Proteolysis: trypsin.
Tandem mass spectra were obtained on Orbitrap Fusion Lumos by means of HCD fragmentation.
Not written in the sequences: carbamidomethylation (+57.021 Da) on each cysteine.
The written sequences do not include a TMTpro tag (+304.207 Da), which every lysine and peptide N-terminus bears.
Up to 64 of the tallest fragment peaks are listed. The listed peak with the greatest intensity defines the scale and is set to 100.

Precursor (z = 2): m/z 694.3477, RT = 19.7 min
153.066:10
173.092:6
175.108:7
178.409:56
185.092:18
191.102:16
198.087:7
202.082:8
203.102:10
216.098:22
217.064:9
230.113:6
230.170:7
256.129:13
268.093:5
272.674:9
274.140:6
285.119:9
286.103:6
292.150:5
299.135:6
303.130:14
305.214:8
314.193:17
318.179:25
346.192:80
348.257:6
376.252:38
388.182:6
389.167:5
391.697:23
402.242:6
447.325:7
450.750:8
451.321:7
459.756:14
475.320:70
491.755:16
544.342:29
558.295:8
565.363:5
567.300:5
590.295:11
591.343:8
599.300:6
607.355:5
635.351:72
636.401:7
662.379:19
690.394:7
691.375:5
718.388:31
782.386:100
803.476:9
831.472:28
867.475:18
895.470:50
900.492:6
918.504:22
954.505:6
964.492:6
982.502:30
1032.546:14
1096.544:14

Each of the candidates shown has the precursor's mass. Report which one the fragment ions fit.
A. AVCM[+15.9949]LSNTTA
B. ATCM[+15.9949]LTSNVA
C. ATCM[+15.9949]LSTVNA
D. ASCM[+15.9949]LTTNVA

AVCM[+15.9949]LSNTTA, labeled A. Count the b and y ions that match: 9 for A, 1 for B, 1 for C and 1 for D.

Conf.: confident
Assigned peaks: [(191.102, "y2"), (292.150, "y3"), (376.252, "b1"), (475.320, "b2"), (635.351, "b3"), (782.386, "b4"), (895.470, "b5"), (982.502, "b6"), (1096.544, "b7"), (173.092, "y2-H2O"), (274.140, "y3-H2O"), (388.182, "y4-H2O"), (389.167, "y4-NH3"), (718.388, "b4-CH4SO"), (831.472, "b5-CH4SO"), (918.504, "b6-CH4SO"), (964.492, "b6-H2O"), (1032.546, "b7-CH4SO"), (348.257, "a1"), (447.325, "a2"), (607.355, "a3"), (867.475, "a5"), (954.505, "a6"), (285.119, "int. SNT-H2O"), (303.130, "int. SNT"), (305.214, "tag ion")]